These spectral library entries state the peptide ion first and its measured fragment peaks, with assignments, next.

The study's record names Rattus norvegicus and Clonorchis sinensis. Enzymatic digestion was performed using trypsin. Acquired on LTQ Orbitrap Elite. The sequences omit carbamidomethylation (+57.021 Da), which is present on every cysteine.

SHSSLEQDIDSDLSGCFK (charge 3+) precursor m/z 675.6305
225.096  100 (b2)
201.122  57 (int(SL))
130.064  53
120.080  51 (F immonium)
598.260  47 (y5)
110.070  42 (H immonium)
494.233  40 (b5-H2O)
129.102  40 (y1-H2O)
173.127  39 (int(SL-CO))
159.091  37
512.244  37 (b5)
641.284  36 (b6)
147.112  35 (y1)
884.372  35 (b8)
621.401  34
294.178  33 (y2)
381.149  33 (b4-H2O)
312.128  31 (b3)
185.164  31
212.101  30
511.224  30 (y4)
136.075  29
711.347  28 (y6)
305.089  28 (int(SGC))
229.119  25 (int(DI))
466.335  24
1028.430  23 (y9)
101.071  23 (Q immonium)
399.163  22 (b4)
593.414  21
615.250  21
484.350  20
913.405  20 (y8)
215.140  17 (int(LE-CO))
129.139  17
213.160  17
218.060  16 (int(GC))
454.212  16 (y3)
253.094  15
133.043  15 (C(cam) immonium)
383.303  15
318.093  14 (int(DSD))
468.183  14
184.108  14
244.093  14 (int(QD))
203.066  14 (int(DS))
243.133  13 (int(LE))
355.126  13
826.364  13 (y7)
484.254  13
102.055  13 (E immonium)
402.759  12
729.339  12
197.164  12
132.081  12
198.087  12
175.119  12
417.246  11
416.758  11
403.255  11
280.111  11
246.181  11
208.072  11
183.149  10
Probability correct: 99%

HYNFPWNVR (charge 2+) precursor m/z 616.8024
110.071  100 (H immonium)
120.080  35 (F immonium)
273.133  21 (a2)
175.118  17 (y1)
301.127  14 (b2)
136.075  13 (Y immonium)
129.101  13
228.112  12
932.466  11 (y7)
671.357  9 (y5)
397.160  9 (b3-H2O)
284.139  8 (int(PW))
398.183  8 (int(PWN))
169.133  7
1095.535  7 (y8)
159.091  6 (W immonium)
256.143  6 (int(PW-CO))
197.127  5
148.059  5
102.054  5
818.425  5 (y6)
278.112  5 (int(YN))
155.080  4
183.148  4
158.092  4 (y1-NH3)
760.379  4
280.164  4
654.332  4 (y5-NH3)
130.086  4
300.143  4
268.163  3
138.066  3
201.122  3
147.112  3
295.127  3
215.138  3
645.352  3
234.123  3
217.134  3
119.114  3
130.049  3
130.065  3
371.198  3 (y3-NH3)
121.121  3
112.086  3 (R-NH3 immonium)
125.070  2
101.070  2
141.101  2
114.110  2
915.444  2 (y7-NH3)
204.133  2
227.101  2
497.249  2 (int(PWNV))
298.174  2
516.308  2
186.123  2
256.107  2
156.075  2
173.127  2
274.185  2 (y2)
258.143  2
272.174  2
245.076  2
574.306  2 (y4)
Probability correct: 99%

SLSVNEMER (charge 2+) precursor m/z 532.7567
173.128  100 (a2)
129.102  35
175.119  34 (y1)
864.388  34 (y7)
110.071  26
159.113  23 (int(SV-CO))
201.123  21 (b2)
678.287  20 (y5)
136.076  17
244.093  14 (int(NE))
147.113  13
212.103  11
270.145  10 (b3-H2O)
120.081  10
777.354  10 (y6)
435.203  9 (y3)
130.086  9
304.162  9 (y2)
158.092  8 (y1-NH3)
311.171  8
444.592  7
287.134  7 (y2-NH3)
101.071  7
418.173  7 (y3-NH3)
661.260  6 (y5-NH3)
186.087  6
187.107  5 (int(SV))
564.240  5 (y4)
197.129  5
102.055  5 (E immonium)
430.193  5 (int(SVNE))
141.102  5
112.087  5 (R-NH3 immonium)
343.162  5 (int(VNE))
197.164  4
143.118  4
244.165  4
193.097  4
226.154  4
159.092  4
301.152  4 (int(SVN))
128.107  4
310.176  4
221.128  4
167.081  4
269.125  4
183.113  4 (b2-H2O)
288.156  4 (b3)
214.118  4 (int(VN))
169.097  3 (int(SV-H2O))
104.053  3 (M immonium)
116.071  3
233.095  3
226.082  3 (int(NE-H2O))
203.066  3
171.113  3
375.133  3 (int(NEM))
195.076  3
718.419  3
130.065  3
115.087  3
299.169  3
283.103  3
308.170  3
Probability correct: 99%